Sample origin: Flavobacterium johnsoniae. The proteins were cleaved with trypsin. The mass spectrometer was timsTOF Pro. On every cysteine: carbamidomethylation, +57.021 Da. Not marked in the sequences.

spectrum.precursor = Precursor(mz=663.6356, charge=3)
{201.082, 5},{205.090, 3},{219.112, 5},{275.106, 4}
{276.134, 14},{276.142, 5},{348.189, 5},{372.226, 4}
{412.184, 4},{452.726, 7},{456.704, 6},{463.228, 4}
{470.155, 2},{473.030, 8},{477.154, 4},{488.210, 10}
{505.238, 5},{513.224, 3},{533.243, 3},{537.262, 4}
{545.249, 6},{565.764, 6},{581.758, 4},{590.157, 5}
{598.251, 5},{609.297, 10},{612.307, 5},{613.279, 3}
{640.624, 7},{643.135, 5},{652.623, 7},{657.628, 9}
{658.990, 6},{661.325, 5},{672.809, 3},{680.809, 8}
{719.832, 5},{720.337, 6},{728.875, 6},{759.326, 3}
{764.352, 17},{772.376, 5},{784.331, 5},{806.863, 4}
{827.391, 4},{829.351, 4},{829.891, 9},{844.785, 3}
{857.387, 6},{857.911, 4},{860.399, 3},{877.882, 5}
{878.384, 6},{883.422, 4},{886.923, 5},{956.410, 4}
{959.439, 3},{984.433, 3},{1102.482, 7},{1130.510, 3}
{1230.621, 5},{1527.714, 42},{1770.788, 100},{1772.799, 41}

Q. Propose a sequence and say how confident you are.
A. AFGGEAPEKQDSYFNNSK
Posterior probability: 0.99
Next best: none

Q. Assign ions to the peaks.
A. 219.112 is b2, 276.134 is b3, 348.189 is y3, 505.238 is a6, 533.243 is b6, 565.764 is b11^2+, 609.297 is y5, 657.628 is precursor-18^3+, 719.832 is y12-18^2+, 720.337 is y12-17^2+, 759.326 is b8, 764.352 is b14^2+, 772.376 is y6, 857.387 is y15^2+, 878.384 is b16^2+, 956.410 is y8-18, 959.439 is y17^2+, 1102.482 is y9, 1130.510 is b11, 1527.714 is y13, 1770.788 is y16

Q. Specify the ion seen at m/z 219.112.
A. The peak at m/z 219.112 is assigned to b2, which represents the first 2 residues (AF), charge 1+.

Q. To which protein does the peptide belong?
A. Candidate esterase Carbohydrate esterase family 4 (Fjoh_3917, A5FCZ8), residues 160 to 177.